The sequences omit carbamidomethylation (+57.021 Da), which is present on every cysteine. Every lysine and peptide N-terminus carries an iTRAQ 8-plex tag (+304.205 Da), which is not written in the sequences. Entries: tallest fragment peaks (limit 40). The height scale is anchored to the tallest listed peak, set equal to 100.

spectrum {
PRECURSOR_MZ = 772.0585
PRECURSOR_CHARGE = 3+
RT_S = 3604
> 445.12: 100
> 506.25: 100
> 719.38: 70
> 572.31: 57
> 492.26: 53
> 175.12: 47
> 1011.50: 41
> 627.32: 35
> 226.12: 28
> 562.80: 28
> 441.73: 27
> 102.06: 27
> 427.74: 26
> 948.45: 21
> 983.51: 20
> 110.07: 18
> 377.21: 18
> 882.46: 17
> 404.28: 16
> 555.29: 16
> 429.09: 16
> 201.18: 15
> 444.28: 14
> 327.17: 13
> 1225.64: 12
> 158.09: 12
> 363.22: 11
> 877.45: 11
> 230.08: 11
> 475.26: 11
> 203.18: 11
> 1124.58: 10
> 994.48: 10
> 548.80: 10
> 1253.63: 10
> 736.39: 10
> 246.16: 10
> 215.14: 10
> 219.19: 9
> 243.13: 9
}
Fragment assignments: 175.12 is y1 +R, 246.16 is y2 +A, 475.26 is y4 +QT, 572.31 is y5 +P, 719.38 is y6 +F, 948.45 is y8 +ND, 377.21 is b3++ +RYE, 882.46 is b4 +E, 441.73 is b4++, 1011.50 is b5 +E, 506.25 is b5++, 1124.58 is b6 +L, 562.80 is b6++, 1253.63 is b7 +E, 627.32 is b7++, 158.09 is y1-NH3, 555.29 is y5-NH3, 736.39 is b3-NH3, 994.48 is b5-NH3, 983.51 is a5, 1225.64 is a7, 215.14 is int(EL-CO), 226.12 is int(PQ), 230.08 is int(ND), 243.13 is int(EL), 327.17 is int(PQT), 102.06 is immonium E
Candidate: RYEEELEINDFPQTAR
Probability: 99%
Modifications: only the fixed ones
Share of listed intensity explained: 69%
Bonds covered: 11 of 15
From protein: Probable ATP-dependent RNA helicase DDX46 (Ddx46, Q62780)
Residues the ladder does not order: R1-E3, N9-D10, Q13-T14

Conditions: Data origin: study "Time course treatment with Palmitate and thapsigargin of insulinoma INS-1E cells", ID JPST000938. Species: Rattus rattus. The sample: material: INS-1E insulinoma cells; strain: INS-1E. Digestion: trypsin. MS2 spectra: HCD, acquired on LTQ Orbitrap Velos.